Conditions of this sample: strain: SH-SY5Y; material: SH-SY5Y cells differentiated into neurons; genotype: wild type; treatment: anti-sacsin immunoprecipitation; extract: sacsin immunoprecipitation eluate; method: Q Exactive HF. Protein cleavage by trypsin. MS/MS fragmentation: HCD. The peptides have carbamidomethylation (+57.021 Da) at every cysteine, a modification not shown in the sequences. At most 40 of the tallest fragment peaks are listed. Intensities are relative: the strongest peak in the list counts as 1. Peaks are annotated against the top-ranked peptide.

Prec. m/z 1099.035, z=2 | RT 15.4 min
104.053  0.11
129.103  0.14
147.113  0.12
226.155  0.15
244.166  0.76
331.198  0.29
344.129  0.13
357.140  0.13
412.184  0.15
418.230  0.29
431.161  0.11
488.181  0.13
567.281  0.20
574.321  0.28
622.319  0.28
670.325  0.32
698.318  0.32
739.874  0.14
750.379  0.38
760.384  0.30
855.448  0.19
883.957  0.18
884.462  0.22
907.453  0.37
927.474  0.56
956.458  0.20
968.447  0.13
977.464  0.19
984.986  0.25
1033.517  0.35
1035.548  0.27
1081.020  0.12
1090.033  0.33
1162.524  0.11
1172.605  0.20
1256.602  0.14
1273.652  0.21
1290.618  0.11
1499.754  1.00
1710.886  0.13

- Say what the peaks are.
  m/z 104.053: immonium M
m/z 129.103: y1-H2O
m/z 147.113: y1
m/z 226.155: y2-H2O
m/z 244.166: y2
m/z 331.198: y3
m/z 344.129: b3
m/z 357.140: int(PDSG)
m/z 418.230: y4
m/z 431.161: b4
m/z 488.181: b5
m/z 567.281: int(PDSGPL)
m/z 574.321: y6
m/z 670.325: a7
m/z 698.318: b7
m/z 750.379: y14^2
m/z 760.384: y8
m/z 855.448: y16^2
m/z 883.957: y17^2
m/z 884.462: y17^2 13C
m/z 907.453: y9
m/z 927.474: y18^2
m/z 968.447: b19-H2O^2
m/z 984.986: y19^2
m/z 1033.517: y20^2
m/z 1035.548: y10
m/z 1090.033: parent-H2O^2
m/z 1162.524: b11
m/z 1172.605: y11
m/z 1273.652: y12
m/z 1290.618: b12
m/z 1499.754: y14

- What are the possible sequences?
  {"MPDSGPLPETHKFGEGVSSPK": "99%"}

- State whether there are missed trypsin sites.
  Number missed: 1, directly after K12.

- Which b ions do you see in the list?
  b3, b4, b5, b7, b11 and b12.